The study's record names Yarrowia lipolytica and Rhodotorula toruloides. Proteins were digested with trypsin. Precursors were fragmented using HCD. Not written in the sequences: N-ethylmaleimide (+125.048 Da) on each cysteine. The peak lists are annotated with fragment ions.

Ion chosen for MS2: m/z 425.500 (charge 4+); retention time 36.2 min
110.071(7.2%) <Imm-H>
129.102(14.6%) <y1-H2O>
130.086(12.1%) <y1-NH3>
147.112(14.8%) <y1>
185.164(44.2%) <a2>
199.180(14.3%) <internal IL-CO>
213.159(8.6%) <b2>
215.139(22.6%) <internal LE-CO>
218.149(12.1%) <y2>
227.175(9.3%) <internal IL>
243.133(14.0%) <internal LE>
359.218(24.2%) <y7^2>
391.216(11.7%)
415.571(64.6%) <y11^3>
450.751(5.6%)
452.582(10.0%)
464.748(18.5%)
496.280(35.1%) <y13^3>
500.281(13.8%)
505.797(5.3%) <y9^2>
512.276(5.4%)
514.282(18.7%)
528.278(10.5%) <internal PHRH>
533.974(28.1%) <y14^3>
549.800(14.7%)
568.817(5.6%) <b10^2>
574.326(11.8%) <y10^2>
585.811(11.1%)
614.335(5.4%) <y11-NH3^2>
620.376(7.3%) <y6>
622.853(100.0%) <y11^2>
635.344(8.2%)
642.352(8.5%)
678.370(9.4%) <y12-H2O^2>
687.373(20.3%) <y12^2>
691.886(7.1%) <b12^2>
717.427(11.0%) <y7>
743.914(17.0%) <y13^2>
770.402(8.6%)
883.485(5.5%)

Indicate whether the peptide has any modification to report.
The answer is no.

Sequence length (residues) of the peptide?
A total of 15 residues.

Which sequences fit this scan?
VILEPHRHPGVFVAK
Match probability: 99%
Lower-ranked matches: none close

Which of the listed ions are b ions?
b2, b10 and b12.

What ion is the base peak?
The annotation at m/z 622.853 is y11^2, which stands for the last 11 residues (PHRHPGVFVAK), charge 2+.

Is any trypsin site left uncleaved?
The count is 1, after R7.

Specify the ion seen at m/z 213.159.
m/z 213.159 is identified as b2, representing the first 2 residues (VI), charge 1+.